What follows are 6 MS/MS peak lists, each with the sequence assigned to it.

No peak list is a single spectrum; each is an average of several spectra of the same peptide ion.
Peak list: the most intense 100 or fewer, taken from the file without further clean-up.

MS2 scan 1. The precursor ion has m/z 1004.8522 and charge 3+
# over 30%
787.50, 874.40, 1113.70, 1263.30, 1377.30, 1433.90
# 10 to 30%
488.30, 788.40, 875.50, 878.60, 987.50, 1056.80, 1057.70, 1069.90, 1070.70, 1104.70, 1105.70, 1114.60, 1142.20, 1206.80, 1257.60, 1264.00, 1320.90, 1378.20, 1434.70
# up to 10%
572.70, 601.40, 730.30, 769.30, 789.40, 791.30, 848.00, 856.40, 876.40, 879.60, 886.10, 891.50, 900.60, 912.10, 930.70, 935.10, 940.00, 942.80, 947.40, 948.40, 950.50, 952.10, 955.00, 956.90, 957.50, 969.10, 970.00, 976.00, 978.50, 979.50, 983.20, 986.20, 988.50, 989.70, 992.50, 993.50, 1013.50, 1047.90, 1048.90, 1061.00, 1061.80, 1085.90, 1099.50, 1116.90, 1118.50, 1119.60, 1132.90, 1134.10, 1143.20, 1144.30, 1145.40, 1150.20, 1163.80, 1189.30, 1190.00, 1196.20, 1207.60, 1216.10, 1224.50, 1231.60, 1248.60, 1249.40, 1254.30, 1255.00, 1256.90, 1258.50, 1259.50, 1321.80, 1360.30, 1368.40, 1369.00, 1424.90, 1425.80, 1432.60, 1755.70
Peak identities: y4 488.30 | y5 601.40 | y6 730.30 | y7 787.50 | y7 13C 788.40 | b14++ 848.00 | y8 874.40 | y8 13C 875.50 | y16++ 878.60 | y17++ 935.10 | b16++ 948.40 | y9 987.50 | y9 13C 988.50 | b18++ 1069.90 | b19-H2O++ 1104.70 | b19++ 1113.70 | y10 1118.50 | y10 13C 1119.60 | b20++ 1142.20 | b21++ 1206.80 | b10 1257.60 | b10 13C 1258.50 | b22++ 1263.30 | b23++ 1320.90 | b25-H2O++ or y25-NH3++ 1424.90 | b25++ 1433.90
Interpretation: FLHQC(cam)ETDIIPNILEAMISGELDILK (prob. 99%)
Bonds covered: 12 of 25

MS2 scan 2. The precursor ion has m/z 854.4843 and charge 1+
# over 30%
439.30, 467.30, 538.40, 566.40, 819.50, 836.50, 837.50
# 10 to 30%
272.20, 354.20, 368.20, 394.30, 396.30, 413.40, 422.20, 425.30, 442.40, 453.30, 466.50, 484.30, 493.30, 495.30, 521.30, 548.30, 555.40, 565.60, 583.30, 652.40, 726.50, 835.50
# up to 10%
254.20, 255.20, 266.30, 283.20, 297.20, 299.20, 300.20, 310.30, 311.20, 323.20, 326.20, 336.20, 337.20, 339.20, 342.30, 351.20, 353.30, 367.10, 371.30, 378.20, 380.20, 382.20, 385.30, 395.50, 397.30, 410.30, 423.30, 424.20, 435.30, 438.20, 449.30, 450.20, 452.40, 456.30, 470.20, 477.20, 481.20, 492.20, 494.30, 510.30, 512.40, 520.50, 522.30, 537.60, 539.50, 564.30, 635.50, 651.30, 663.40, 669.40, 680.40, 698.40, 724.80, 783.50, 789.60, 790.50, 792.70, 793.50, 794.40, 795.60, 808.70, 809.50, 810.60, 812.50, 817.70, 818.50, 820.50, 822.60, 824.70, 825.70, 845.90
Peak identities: y2-NH3 255.20 | y2 or a4 272.20 | y3-NH3 354.20 | y4-NH3 425.30 | y4 442.40 | b6-NH3 467.30 | b6 484.30 | y5-NH3 538.40 | y5-NH3 13C 539.50 | y5 or a7 555.40 | b7 583.30 | a8 or y6-NH3 652.40 | y7 726.50 | parent-H2O 836.50
Interpretation: AGGNIAVPR (prob. 99%)
Bonds covered: 4 of 8

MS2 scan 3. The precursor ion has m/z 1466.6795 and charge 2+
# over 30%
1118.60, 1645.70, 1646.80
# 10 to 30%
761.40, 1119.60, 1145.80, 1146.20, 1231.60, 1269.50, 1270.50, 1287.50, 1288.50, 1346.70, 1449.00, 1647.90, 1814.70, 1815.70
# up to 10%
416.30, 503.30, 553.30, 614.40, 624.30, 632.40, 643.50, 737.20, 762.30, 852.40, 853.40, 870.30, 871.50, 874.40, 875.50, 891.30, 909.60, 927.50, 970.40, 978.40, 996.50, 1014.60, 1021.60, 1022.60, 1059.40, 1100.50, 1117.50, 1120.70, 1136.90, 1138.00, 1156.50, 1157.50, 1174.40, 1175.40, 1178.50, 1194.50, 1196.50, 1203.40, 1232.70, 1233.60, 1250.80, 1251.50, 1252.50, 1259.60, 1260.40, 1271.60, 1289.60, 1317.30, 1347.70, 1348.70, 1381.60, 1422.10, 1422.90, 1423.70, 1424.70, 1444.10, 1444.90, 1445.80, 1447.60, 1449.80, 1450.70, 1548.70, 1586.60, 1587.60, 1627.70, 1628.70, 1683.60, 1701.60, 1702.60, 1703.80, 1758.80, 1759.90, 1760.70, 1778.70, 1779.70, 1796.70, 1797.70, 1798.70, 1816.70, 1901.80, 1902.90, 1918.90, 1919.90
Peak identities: y5 503.30 | y6 632.40 | y7 761.40 | y7 13C 762.30 | b9-H2O 852.40 | b9-H2O 13C 853.40 | b9 870.30 | y8 874.40 | y8 13C 875.50 | b10-H2O 909.60 | b11-H2O 996.50 | y10-H2O 1100.50 | y10 1118.60 | y10 13C 1119.60 | y22++ 1145.80 | b12-H2O 1156.50 | b12-H2O 13C 1157.50 | b12 1174.40 | y11 1231.60 | y11 13C 1232.70 | b13-H2O 1269.50 | b13-H2O 13C 1270.50 | b13 1287.50 | b13 13C 1288.50 | y12 1346.70 | y12 13C 1347.70 | b16 1586.60 | b16 13C 1587.60 | y15-H2O 1627.70 | y15 1645.70 | y15 13C 1646.80 | b17-H2O 1683.60 | b17 1701.60 | b17 13C 1702.60 | y16 1758.80 | y16 13C 1759.90 | b18-H2O 1796.70 | b18-H2O 13C 1797.70 | b18 1814.70 | b18 13C 1815.70 | y17 1918.90 | y17 13C 1919.90
Interpretation: GLEDLDGGLGSC(cam)IPSDDLPFLEESPSGR (prob. 99%)
Bonds covered: 12 of 27

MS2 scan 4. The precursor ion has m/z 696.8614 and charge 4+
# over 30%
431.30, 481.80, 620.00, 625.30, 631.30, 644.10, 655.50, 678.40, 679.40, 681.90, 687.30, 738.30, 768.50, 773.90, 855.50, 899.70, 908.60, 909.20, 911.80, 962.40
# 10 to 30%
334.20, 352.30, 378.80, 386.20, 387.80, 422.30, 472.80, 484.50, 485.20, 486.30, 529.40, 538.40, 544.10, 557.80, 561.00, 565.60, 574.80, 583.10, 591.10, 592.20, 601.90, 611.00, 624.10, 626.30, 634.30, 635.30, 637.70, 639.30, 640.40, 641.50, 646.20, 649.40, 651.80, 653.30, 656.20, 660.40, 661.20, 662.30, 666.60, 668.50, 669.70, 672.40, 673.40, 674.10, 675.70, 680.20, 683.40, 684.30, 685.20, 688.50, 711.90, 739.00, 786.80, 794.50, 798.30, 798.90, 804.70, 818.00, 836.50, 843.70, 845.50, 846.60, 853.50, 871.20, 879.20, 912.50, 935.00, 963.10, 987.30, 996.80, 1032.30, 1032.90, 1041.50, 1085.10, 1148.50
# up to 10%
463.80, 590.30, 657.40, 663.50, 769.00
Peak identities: y8++ 431.30 | y9++ 481.80 | y4 529.40 | y11++ 620.00 | y12++ 655.50 | b13++ 681.90 | b7 684.30 | y13++ 711.90 | b14++ 738.30 | y14++ 768.50 | b15++ 773.90 | y15++ 818.00 | b16++ 855.50 | y16++ 899.70 | b17++ 911.80 | y17++ 935.00 | y9 or b18++ 962.40 | b10 987.30 | b20++ 1041.50 | b21++ 1085.10
Interpretation: APSAEVEMTAYVLLAYLTSASSRPTR (prob. 99%)
Bonds covered: 14 of 25

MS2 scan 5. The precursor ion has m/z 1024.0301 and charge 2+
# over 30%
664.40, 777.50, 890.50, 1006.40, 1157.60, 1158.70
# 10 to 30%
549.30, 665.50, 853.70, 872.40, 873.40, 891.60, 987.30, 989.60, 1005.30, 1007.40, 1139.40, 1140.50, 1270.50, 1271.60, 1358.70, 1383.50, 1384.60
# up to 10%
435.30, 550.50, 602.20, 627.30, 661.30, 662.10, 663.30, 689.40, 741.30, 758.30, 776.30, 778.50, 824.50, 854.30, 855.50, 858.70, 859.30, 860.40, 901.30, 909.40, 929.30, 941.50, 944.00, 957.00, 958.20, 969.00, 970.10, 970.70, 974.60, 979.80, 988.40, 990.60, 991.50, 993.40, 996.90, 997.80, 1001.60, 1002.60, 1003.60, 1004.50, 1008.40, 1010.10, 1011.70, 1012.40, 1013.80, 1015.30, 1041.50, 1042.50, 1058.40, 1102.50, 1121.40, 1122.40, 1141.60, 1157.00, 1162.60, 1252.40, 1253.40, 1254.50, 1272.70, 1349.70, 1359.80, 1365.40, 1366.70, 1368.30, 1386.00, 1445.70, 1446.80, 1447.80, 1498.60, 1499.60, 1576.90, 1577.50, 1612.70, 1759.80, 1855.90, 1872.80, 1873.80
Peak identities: y3 435.30 | y4 549.30 | b5 602.20 | a6 661.30 | y5 664.40 | y5 13C 665.50 | b6 689.40 | b7-H2O 758.30 | b7 776.30 | y6 777.50 | y6 13C 778.50 | y15++ 853.70 | b8-H2O 872.40 | y7 890.50 | y7 13C 891.60 | b9 987.30 | b9 13C 988.40 | y8 989.60 | y8 13C 990.60 | b10-NH3 1041.50 | b10 1058.40 | b11-H2O 1139.40 | y10 1157.60 | y10 13C 1158.70 | b12 1270.50 | y11 1271.60 | y11 13C 1272.70 | y12 1358.70 | y12 13C 1359.80 | b13-NH3 1366.70 | b13 1383.50 | b13 13C 1384.60 | y13 1445.70 | y13 13C 1446.80 | b14 1498.60 | b14 13C 1499.60 | y14 1576.90 | b15 1612.70 | b16 1759.80 | b17-NH3 1855.90 | b17 1872.80 | b17 13C 1873.80
Interpretation: DLIEMSSNPAVLLDNFLR (prob. 99%)
Bonds covered: 15 of 17

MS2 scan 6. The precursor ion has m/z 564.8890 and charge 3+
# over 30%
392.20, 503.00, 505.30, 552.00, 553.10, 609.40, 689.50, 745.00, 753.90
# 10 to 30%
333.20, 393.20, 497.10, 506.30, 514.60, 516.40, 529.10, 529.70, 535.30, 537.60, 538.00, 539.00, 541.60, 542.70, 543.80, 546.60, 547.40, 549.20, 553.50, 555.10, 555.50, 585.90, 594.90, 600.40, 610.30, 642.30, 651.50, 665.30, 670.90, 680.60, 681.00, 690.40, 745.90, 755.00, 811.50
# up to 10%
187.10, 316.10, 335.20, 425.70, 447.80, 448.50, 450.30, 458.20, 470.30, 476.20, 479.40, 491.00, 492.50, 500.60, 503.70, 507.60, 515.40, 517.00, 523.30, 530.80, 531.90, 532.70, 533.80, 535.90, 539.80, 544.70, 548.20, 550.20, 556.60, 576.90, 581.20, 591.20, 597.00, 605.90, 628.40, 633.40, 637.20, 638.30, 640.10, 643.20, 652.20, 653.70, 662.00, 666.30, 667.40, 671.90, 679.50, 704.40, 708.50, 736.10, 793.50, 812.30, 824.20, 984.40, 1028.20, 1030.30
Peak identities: b2 187.10 | b3 316.10 | y5++ 333.20 | y2 335.20 | y3 392.20 | y3 13C 393.20 | y8++ 447.80 | b4-H2O 458.20 | b4 476.20 | b9++ 479.40 | y13+++ 503.00 | y4 505.30 | y4 13C 506.30 | b10++ 514.60 | y9++ 516.40 | y10++ 552.00 | b11-H2O++ 585.90 | b5 591.20 | b11++ 594.90 | y11++ 609.40 | b12++ 651.50 | y5 665.30 | y5 13C 666.30 | b13-H2O++ 670.90 | y12++ 689.50 | y13-H2O++ 745.00 | y13++ 753.90 | y7 793.50 | y14++ 811.50
Interpretation: ADEC(cam)DAHTGAC(cam)LGC(cam)R (prob. 99%)
Bonds covered: 13 of 14

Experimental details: Species sampled: Rattus norvegicus. Peptide fragmentation: CID. Low-resolution MS/MS; allow 0.5 m/z on fragment masses.